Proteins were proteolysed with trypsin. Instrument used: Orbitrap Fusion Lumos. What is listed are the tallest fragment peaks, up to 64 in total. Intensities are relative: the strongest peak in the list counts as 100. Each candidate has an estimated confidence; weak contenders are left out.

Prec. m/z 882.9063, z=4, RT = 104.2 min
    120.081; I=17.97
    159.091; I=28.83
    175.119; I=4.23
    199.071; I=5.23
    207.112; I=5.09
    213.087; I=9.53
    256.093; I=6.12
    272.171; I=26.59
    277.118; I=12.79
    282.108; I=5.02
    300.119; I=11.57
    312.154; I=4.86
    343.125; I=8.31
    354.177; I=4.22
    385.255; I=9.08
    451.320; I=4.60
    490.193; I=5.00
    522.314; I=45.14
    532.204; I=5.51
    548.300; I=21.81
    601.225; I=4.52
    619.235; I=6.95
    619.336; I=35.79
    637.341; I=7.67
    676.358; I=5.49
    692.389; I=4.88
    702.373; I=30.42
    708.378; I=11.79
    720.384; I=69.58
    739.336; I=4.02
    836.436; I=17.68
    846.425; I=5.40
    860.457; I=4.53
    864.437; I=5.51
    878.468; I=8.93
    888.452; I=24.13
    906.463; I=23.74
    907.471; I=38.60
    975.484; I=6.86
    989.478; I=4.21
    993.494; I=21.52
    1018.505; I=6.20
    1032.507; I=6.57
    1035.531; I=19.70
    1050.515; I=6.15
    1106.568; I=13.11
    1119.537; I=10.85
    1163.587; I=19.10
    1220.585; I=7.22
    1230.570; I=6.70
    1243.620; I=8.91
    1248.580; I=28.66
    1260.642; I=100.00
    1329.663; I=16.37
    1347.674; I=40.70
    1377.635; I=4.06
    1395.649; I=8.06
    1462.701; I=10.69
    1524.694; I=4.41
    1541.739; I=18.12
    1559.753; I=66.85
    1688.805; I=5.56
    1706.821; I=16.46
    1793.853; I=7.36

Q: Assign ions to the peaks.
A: y1 175.119, y2 272.171, y3 385.255, y4 522.314, y5 637.341, y6 708.378, y7 836.436, y8 907.471, y9 1035.531, y10 1106.568, y11 1163.587, y12 1260.642, y13 1347.674, y14 1462.701, y15 1559.753, y16 1706.821, y17 1793.853, b3 548.300, b4 619.336, b5 720.384, b6 906.463, b7 993.494, b8 1050.515, y12-17 1243.620, y13-18 1329.663, y15-18 1541.739, y16-18 1688.805, b5-18 702.373, b6-18 888.452, b7-18 975.484, b8-18 1032.507, b9-98 1119.537, b10-98 1248.580, b11-98 1395.649, b12-98 1524.694, a5 692.389, a6 878.468, internal PD 213.087, internal EF 277.118, internal PDS-18 282.108, internal PDS 300.119, internal PGAQ 354.177, imm(F) 120.081, imm(W) 159.091

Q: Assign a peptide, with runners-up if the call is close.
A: [TMTpro]-GGEATWSGS[Phospho]EFEISFPDSPGAQAQADHLPR
Conf.: 90%
Other possibilities: [TMTpro]-GGEATWSGSEFEIS[Phospho]FPDSPGAQAQADHLPR - 10%
Positional isomers that this scan does not fully resolve.

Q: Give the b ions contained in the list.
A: b3, b4, b5, b6, b7 and b8.

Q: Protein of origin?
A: Golgi reassembly-stacking protein 1 (Gorasp1, Q91X51), residues 359 to 388.